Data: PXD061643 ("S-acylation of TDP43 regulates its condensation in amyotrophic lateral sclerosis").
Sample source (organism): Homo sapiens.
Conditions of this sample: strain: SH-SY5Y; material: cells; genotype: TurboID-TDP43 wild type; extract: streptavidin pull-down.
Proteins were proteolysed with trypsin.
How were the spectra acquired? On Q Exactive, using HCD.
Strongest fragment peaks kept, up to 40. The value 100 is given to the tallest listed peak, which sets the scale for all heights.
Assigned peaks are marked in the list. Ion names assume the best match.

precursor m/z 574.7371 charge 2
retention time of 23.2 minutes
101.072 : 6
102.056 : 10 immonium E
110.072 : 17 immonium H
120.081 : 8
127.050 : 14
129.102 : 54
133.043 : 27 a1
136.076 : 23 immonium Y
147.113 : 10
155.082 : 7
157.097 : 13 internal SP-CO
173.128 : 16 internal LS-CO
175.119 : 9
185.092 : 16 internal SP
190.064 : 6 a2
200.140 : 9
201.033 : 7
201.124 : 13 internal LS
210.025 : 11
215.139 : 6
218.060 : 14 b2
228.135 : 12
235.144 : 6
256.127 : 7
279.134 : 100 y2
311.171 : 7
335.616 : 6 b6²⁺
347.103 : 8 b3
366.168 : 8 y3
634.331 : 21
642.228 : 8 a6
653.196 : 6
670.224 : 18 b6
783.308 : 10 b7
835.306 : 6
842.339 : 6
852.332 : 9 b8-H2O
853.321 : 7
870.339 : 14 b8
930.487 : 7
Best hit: C[Carbamidomethyl]GEEGHLSPY (prob. 99%)
Modifications: carbamidomethylation on C1; Intensity explained: 59%; Cleavages seen: 5 of 9; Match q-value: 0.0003; From protein: Zinc finger CCHC domain-containing protein 3 (ZCCHC3, Q9NUD5); Residues: 356-365; Taxon: Homo sapiens; Cleavage: one end was not made by the enzyme; Stretches of unproven order: C1-G2, E4-H6, P9-Y10